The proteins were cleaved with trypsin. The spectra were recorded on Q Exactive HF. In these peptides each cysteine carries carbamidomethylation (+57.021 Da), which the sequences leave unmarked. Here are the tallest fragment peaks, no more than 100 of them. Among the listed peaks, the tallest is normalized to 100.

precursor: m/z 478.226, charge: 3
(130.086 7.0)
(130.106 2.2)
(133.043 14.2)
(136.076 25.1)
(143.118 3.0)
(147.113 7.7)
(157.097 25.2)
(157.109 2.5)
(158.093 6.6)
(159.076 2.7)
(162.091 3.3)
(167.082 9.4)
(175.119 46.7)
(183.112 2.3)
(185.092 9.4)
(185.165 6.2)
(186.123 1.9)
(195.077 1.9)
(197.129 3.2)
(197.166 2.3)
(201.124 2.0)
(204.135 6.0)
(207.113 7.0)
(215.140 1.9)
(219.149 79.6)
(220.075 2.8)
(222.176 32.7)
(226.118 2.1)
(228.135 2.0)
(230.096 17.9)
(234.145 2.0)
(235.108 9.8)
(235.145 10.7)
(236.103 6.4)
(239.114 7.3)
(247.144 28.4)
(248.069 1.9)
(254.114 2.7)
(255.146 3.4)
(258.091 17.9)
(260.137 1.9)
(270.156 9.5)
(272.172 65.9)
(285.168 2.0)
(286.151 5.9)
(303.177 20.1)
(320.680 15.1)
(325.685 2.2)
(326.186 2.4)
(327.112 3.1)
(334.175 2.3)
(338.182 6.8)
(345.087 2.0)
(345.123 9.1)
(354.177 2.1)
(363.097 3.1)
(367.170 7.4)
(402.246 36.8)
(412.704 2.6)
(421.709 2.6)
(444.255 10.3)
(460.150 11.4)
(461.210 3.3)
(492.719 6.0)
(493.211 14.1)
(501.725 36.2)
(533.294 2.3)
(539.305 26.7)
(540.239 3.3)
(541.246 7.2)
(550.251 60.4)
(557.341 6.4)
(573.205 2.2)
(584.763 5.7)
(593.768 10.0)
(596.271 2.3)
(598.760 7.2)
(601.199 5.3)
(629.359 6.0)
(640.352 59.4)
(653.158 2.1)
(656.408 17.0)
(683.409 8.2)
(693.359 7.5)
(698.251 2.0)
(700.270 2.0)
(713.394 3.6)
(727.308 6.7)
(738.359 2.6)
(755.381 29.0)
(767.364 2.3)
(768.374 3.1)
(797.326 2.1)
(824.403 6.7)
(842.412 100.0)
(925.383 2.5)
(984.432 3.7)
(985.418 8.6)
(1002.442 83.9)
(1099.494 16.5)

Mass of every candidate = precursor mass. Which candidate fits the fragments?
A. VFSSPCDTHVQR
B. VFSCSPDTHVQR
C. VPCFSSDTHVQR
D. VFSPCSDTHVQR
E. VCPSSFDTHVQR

D.

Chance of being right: 99%
Ion assignments: y1+ (175.12), y2+ (303.18), y3+ (402.25), y4+ (539.31), y4++ (270.16), y5+ (640.35), y5++ (320.68), y6+ (755.38), y7+ (842.41), y7++ (421.71), y8+ (1002.44), y8++ (501.73), y9+ (1099.49), y9++ (550.25), y9+++ (367.17), y10++ (593.77), b2+ (247.14), b3+ (334.18), y1-H2O+ (157.11), y1-NH3+ (158.09), y2-H2O+ (285.17), y2-NH3+ (286.15), y6-NH3+ (738.36), y7-H2O+ (824.40), y7-H2O++ (412.70), y8-H2O+ (984.43), y8-NH3+ (985.42), y8-H2O++ (492.72), y8-NH3++ (493.21), y9-H2O++ (541.25), y10-H2O++ (584.76), a2+ (219.15), int(SP-CO) (157.10), int(SP-H2O) (167.08), int(SP) (185.09), int(FS-CO) (207.11), int(CS-CO) (220.08), int(VQ) (228.14), int(PC-CO) (230.10), int(FS) (235.11), int(TH) (239.11), int(CS) (248.07), int(PC) (258.09), int(SPC-H2O) (327.11), int(THV) (338.18), int(CSD-H2O) (345.09), int(SPC) (345.12), int(CSD) (363.10), int(PCSD) (460.15), int(PCSDTH) (698.25), C(cam) immonium (133.04)